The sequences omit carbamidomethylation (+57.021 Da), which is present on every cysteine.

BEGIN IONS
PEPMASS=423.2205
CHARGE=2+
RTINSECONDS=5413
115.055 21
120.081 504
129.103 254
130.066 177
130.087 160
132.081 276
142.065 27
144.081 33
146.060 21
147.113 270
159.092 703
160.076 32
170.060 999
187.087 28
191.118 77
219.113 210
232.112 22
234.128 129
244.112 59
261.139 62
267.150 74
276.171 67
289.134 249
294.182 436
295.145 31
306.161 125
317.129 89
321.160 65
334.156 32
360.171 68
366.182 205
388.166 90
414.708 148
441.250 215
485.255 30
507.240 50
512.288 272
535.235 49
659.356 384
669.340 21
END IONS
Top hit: WFAFFK
Assignment confidence: high, 99%
Precursor mass error: -0.9 ppm | Share of listed intensity explained: 62% | Measured neutral mass: 844.426 Da
Fragment ions: 120.081 (immonium F) | 129.103 (y1-H2O) | 130.087 (y1-NH3) | 147.113 (y1) | 159.092 (immonium W) | 191.118 (FA-CO internal) | 219.113 (FA internal) | 267.150 (FF-CO internal) | 276.171 (y2-H2O) | 294.182 (y2) | 295.145 (FF internal) | 306.161 (a2) | 334.156 (b2) | 366.182 (FAF internal) | 414.708 (prec-NH3++) | 441.250 (y3) | 512.288 (y4) | 659.356 (y5)

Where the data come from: The sample under study is from Homo sapiens. Peptides were produced with trypsin as the protease. Fragmentation technique: HCD.